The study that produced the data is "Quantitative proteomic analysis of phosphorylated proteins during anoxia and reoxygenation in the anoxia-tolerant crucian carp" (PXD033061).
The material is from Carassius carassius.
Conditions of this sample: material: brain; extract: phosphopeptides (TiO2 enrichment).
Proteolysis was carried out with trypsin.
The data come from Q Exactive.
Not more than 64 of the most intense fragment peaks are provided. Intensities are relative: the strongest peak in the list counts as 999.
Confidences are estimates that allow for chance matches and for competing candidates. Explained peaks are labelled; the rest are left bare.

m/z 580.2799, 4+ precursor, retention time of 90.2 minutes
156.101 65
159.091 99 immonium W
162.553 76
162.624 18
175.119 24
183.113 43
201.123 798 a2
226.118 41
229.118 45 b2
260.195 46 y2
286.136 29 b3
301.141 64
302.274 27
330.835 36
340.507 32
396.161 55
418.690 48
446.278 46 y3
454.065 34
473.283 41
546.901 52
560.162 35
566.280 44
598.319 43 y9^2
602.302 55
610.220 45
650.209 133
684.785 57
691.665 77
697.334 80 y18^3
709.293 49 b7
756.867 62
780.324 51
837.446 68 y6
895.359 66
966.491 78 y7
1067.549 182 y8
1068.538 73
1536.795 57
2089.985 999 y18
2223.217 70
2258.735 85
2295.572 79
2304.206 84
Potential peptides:
- DIGDNHGEVADKTEDYLWLK (probable, 90%)
PTMs: none | Chemical formula: C102H152N26O36 | Mass error: +1.8 ppm | Bonds covered: 9 of 19 | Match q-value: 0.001 | Stretches of unproven order: D1-I2, D4-G7, E8-D11, D15-L17, L19-K20